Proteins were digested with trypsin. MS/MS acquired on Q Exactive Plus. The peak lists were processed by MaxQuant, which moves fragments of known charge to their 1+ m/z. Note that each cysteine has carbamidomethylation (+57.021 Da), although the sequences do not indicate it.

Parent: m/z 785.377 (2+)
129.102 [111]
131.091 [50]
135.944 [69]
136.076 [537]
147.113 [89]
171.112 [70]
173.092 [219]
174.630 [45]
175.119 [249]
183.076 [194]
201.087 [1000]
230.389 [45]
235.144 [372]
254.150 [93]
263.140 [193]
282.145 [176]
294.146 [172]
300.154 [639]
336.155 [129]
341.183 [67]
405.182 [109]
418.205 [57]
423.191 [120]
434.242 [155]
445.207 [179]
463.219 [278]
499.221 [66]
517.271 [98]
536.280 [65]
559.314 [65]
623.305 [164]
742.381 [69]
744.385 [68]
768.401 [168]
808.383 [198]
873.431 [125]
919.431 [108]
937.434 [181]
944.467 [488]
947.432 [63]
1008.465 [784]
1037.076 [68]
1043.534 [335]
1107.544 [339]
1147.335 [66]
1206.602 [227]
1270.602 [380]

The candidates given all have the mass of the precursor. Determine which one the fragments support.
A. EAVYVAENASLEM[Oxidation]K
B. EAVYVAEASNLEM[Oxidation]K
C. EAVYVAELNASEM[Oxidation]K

Choice A (EAVYVAENASLEM[Oxidation]K). Matching b and y ions: 14 for A, 12 for B and 11 for C.

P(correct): 0.99
Peak assignments: 129.102 -> y1-18, 136.076 -> Imm-Y, 147.113 -> y1, 171.112 -> AV internal, 173.092 -> a2, 183.076 -> b2-18, 201.087 -> b2, 235.144 -> VY-28 internal, 263.140 -> VY internal, 282.145 -> b3-18, 294.146 -> y2, 300.154 -> b3, 405.182 -> y3-18, 423.191 -> y3, 445.207 -> b4-18, 463.219 -> b4, 536.280 -> y4, 623.305 -> y5, 744.385 -> y7-64, 808.383 -> y7, 873.431 -> y8-64, 919.431 -> y8-18, 937.434 -> y8, 944.467 -> y9-64, 947.432 -> b9, 1008.465 -> y9, 1043.534 -> y10-64, 1107.544 -> y10, 1206.602 -> y11-64, 1270.602 -> y11